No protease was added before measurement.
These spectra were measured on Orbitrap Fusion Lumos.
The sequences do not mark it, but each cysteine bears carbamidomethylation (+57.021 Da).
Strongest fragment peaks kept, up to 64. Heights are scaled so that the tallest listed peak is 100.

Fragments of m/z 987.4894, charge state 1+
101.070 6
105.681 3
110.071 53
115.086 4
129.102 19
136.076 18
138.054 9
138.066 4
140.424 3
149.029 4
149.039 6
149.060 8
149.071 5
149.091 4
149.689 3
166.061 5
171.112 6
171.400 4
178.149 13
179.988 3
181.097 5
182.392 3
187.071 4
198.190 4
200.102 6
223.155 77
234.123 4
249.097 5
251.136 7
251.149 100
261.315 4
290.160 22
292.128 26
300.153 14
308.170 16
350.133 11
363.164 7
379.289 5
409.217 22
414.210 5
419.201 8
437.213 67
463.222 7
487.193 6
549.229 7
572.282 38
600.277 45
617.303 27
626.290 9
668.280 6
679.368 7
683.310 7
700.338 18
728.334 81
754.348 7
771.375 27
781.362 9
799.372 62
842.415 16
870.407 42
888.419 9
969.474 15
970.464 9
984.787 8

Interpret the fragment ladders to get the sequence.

A neutral mass of 986.482 Da follows from the precursor at m/z 987.4894 with charge 1+.

b series (read from the N-terminus; start 1.007, a proton):
b2 251.149: +250.142 = a gap (could be H + L/I, in either order)
b3 308.170: +57.021 = G
b4 437.213: +129.043 = E
b5 600.277: +163.064 = Y
b6 728.334: +128.057 = Q
b7 799.372: +71.038 = A
b8 870.407: +71.035 = A
Whole peptide (MH+, less water) minus the last b ion: 99.07 = V

What the steps support is {250.142}GEYQAAV; they leave the rest open.

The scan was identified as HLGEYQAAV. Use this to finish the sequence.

- HL: calculated 250.143, observed 250.142
Whole peptide: calculated 986.482 Da, measured 986.482.

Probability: 0.99
Fragment matches: {"immonium Q": 101.07, "immonium H": 110.07, "immonium Y": 136.08, "y2-H2O": 171.11, "int GE": 187.07, "int QA": 200.10, "a2": 223.16, "b2": 251.15, "int YQ": 292.13, "int LGE": 300.15, "b3": 308.17, "int GEY": 350.13, "int YQA": 363.16, "a4": 409.22, "b4-H2O": 419.20, "b4": 437.21, "a5": 572.28, "b5": 600.28, "a6": 700.34, "b6": 728.33, "a7": 771.38, "b7-H2O": 781.36, "b7": 799.37, "a8": 842.42, "b8": 870.41, "parent-H2O": 969.47, "parent-NH3": 970.46}